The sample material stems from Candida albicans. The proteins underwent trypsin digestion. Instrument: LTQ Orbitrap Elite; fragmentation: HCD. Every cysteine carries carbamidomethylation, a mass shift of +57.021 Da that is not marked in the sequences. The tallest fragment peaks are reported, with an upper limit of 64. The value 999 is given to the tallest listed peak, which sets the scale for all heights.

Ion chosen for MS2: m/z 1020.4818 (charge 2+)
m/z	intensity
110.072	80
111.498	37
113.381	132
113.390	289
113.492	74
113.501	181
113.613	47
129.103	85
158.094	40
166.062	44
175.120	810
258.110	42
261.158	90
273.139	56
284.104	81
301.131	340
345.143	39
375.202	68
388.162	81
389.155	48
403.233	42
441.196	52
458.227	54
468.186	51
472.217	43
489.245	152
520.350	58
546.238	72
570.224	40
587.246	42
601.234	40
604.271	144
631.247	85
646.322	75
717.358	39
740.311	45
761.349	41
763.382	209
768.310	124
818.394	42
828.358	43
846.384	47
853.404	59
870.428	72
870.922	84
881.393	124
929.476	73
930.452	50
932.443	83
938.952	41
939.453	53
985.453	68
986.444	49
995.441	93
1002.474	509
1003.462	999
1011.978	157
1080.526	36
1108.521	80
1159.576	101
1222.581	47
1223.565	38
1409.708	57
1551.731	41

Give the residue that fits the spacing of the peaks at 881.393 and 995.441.
The gap equals 114.048 and corresponds to asparagine (N), which has a residue mass of 114.043.

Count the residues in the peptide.
Residues: 17.

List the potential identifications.
YHSQDHININTIDNNNK
How sure: near certain, 99%
Other candidates: -

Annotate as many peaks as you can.
301.131 → b2
1011.978 → precursor-NH3 2+
489.245 → y4
604.271 → y5
768.310 → b6
881.393 → b7
1159.576 → y10
995.441 → b8
261.158 → y2
129.103 → y1-H2O
631.247 → b5
870.922 → y15 2+ isotope
932.443 → y8
388.162 → b3
1108.521 → b9
110.072 → immonium H
870.428 → y15 2+
375.202 → y3
853.404 → a7
1409.708 → y12
273.139 → a2
939.453 → y16 2+ isotope
468.186 → int(HSQD)
930.452 → y16-NH3 2+
1222.581 → b10
740.311 → a6
472.217 → y4-NH3
818.394 → y7
587.246 → y5-NH3
1551.731 → b13
938.952 → y16 2+
717.358 → y6
1080.526 → a9

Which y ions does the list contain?
y2, y3, y4, y5, y6, y7, y8, y10, y12, y15 and y16.

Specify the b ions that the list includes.
b2, b3, b5, b6, b7, b8, b9, b10 and b13.

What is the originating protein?
Ubiquinone biosynthesis protein (CAALFM_CR09590WA, A0A1D8PU08), residues 51 to 67.